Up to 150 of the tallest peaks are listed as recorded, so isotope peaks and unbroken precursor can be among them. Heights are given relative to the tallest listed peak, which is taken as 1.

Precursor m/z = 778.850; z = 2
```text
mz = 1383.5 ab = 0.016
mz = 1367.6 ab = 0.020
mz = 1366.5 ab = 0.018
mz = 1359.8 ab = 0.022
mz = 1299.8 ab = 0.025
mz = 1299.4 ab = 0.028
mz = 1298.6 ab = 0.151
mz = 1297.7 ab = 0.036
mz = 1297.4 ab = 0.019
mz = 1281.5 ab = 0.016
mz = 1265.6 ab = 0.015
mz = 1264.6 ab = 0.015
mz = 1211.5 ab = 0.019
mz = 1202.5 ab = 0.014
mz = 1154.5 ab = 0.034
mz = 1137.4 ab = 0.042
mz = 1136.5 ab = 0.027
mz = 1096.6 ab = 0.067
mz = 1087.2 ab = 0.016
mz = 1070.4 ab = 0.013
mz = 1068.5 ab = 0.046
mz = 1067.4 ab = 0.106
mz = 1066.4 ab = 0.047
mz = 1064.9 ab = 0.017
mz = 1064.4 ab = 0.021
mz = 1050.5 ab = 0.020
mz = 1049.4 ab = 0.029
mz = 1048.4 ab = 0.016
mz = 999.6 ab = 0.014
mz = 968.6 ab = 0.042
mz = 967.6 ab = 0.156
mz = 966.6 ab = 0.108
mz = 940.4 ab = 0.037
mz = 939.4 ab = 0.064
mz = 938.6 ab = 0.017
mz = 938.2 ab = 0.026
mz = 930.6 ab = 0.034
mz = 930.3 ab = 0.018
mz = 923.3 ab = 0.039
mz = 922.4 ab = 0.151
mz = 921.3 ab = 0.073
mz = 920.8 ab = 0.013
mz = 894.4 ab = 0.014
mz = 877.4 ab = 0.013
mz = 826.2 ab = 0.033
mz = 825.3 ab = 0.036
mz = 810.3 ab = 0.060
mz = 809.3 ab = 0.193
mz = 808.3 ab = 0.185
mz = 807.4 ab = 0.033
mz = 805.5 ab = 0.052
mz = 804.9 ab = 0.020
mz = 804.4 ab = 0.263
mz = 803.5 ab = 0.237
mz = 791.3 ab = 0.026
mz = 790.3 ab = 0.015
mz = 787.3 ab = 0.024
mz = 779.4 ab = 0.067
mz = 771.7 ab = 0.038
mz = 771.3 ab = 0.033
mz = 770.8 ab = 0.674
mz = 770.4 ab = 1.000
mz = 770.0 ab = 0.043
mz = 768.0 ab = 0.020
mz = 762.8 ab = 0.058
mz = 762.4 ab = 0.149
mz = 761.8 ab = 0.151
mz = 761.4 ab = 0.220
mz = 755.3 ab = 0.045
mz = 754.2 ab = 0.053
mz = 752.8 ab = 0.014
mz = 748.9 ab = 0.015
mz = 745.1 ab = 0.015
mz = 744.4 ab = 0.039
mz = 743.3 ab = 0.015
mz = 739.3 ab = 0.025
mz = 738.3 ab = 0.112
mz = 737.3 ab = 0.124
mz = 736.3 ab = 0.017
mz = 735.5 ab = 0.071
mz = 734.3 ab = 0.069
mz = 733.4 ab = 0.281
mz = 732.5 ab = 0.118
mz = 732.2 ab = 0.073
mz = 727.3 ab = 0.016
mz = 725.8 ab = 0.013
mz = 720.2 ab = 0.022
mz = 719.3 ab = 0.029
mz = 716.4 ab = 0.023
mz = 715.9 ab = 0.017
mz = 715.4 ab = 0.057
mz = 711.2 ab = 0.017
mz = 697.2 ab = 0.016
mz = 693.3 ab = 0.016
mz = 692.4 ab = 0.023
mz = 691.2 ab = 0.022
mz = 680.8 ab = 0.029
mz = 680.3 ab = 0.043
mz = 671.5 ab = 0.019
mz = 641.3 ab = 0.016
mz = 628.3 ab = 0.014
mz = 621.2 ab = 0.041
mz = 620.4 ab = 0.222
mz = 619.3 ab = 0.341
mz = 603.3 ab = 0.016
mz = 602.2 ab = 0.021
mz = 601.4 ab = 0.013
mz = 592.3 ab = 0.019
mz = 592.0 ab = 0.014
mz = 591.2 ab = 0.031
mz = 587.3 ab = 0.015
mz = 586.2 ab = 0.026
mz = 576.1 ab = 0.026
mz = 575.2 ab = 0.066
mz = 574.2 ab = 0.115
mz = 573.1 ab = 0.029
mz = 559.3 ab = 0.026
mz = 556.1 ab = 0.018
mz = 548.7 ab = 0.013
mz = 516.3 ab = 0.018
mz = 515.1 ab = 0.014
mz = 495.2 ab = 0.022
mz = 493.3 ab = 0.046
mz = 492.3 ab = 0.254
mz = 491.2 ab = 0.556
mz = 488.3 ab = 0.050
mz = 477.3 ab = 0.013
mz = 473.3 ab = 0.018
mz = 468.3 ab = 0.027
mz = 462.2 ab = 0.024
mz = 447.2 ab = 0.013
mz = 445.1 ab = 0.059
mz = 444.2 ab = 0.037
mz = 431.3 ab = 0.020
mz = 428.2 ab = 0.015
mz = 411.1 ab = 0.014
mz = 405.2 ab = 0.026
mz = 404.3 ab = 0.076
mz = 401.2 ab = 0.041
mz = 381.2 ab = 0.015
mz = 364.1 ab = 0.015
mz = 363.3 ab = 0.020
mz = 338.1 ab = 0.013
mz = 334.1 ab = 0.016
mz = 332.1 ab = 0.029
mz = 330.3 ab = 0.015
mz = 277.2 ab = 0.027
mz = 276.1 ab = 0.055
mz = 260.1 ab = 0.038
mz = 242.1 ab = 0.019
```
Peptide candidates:
- QMSDEYALQSQTR (0.99)
Modifications: none | Formula: C63H101N19O25S | Calculated monoisotopic mass: 1555.6937 Da | Share of listed intensity explained: 26% | Bond coverage: 9 of 12 | Observed mass: 1555.685 Da | Residues whose order the peaks leave open: Q1-M2, S3-D4, T12-R13
Matched peaks: 260.1: b2 | 276.1: y2 | 404.3: y3 | 405.2: y3 M+1 | 444.2: b4-18 | 445.1: b4-17 | 462.2: b4 | 491.2: y4 | 574.2: b5-17 | 591.2: b5 | 619.3: y5 | 732.5: y6 | 737.3: b6-17 | 754.2: b6 | 803.5: y7 | 807.4: b7-18 | 808.3: b7-17 | 825.3: b7 | 921.3: b8-17 | 966.6: y8 | 1049.4: b9-17 | 1050.5: b9-17 M+1 | 1066.4: b9 | 1136.5: b10-17 | 1297.7: y11

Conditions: Taxonomy: Prymnesium parvum. For digestion, trypsin was used. Run on Orbitrap Fusion, fragmented with CID. The fragment scans are low resolution (about ±0.5 m/z).